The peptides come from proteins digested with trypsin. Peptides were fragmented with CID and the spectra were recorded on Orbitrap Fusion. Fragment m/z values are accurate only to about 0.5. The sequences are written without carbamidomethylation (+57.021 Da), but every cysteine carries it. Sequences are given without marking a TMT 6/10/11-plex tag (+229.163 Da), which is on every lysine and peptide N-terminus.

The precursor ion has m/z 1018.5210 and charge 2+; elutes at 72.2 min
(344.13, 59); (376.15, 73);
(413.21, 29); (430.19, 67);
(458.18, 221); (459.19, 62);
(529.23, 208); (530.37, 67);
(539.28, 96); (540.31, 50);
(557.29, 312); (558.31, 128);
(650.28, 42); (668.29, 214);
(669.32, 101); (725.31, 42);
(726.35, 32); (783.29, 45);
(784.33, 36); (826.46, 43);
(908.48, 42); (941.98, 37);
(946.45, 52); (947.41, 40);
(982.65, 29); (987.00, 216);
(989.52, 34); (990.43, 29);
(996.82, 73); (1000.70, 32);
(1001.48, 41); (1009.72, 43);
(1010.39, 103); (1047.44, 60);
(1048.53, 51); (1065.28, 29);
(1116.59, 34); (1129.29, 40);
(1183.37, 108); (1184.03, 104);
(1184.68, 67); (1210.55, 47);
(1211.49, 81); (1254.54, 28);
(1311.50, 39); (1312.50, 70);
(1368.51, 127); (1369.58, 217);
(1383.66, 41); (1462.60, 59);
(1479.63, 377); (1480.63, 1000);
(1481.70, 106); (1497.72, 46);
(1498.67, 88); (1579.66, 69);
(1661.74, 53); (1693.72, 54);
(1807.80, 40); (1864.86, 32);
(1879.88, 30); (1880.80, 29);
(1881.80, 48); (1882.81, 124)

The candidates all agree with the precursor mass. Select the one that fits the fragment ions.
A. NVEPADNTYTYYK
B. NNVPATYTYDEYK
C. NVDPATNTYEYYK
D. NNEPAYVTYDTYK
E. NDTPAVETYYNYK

The answer is B. Matched b and y ions by option: 5 for A, 17 for B, 7 for C, 6 for D and 7 for E.

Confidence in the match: 99%
Fragment assignments: {"b1": 344.13, "y1": 376.15, "a2": 430.19, "b2": 458.18, "b2 M+1": 459.19, "a3": 529.23, "y2 or b3-18": 539.28, "b3": 557.29, "b3 M+1": 558.31, "y3-18": 650.28, "y3": 668.29, "y3 M+1": 669.32, "b5": 725.31, "y4": 783.29, "b6": 826.46, "y5": 946.45, "y5 M+1": 947.41, "b7": 989.52, "precursor-17^2+": 1010.39, "y6": 1047.44, "y7": 1210.55, "y8": 1311.50, "b10": 1368.51, "y10-17": 1462.60, "y10": 1479.63, "b11-17": 1480.63, "b11-17 M+1": 1481.70, "b11": 1497.72}